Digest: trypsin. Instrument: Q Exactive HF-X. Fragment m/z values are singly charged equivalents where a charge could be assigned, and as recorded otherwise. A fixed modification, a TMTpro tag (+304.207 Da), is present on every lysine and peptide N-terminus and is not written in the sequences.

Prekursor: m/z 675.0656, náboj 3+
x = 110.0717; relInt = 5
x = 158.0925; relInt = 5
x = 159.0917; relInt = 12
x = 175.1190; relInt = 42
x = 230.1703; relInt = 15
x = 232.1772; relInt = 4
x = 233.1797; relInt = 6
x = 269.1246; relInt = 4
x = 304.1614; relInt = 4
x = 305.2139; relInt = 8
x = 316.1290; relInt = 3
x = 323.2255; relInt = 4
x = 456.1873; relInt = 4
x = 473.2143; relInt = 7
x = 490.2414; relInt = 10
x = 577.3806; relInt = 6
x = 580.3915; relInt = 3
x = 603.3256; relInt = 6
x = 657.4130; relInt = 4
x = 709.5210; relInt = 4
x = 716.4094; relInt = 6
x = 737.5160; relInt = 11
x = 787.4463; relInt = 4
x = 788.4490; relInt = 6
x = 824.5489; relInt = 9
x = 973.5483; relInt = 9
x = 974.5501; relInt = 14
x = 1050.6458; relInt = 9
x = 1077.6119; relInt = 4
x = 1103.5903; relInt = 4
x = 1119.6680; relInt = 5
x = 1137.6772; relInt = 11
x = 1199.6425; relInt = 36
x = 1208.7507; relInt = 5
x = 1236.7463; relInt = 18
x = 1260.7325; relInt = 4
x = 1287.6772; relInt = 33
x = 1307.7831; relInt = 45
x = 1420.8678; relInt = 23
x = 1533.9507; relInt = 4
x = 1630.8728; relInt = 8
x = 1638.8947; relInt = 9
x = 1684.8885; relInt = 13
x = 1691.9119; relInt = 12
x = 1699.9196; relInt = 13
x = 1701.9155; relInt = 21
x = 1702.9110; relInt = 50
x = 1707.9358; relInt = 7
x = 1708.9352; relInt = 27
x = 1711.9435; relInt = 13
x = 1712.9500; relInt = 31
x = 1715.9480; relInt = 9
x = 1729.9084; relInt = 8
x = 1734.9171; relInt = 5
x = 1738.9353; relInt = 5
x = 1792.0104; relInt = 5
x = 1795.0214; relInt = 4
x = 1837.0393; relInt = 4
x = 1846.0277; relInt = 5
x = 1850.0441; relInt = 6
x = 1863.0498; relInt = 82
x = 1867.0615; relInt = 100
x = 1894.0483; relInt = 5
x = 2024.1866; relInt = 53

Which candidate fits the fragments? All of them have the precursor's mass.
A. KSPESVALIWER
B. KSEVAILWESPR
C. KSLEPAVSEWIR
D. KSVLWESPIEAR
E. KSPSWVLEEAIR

A, peptide KSPESVALIWER. Totals of matched b and y ions: 16 for A, 4 for B, 6 for C, 4 for D and 4 for E.

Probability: 99%
Fragment matches: 158.09 = y1-NH3, 159.09 = Imm-W, 175.12 = y1, 304.16 = y2, 305.21 = whole tag, 473.21 = y3-NH3, 490.24 = y3, 603.33 = y4, 709.52 = a1, 716.41 = y5, 737.52 = b1, 787.45 = y6, 824.55 = b2, 973.55 = y8, 1050.65 = b4, 1119.67 = b5-H2O, 1137.68 = b5, 1199.64 = y10, 1208.75 = a6, 1236.75 = b6, 1307.78 = b7, 1420.87 = b8, 1533.95 = b9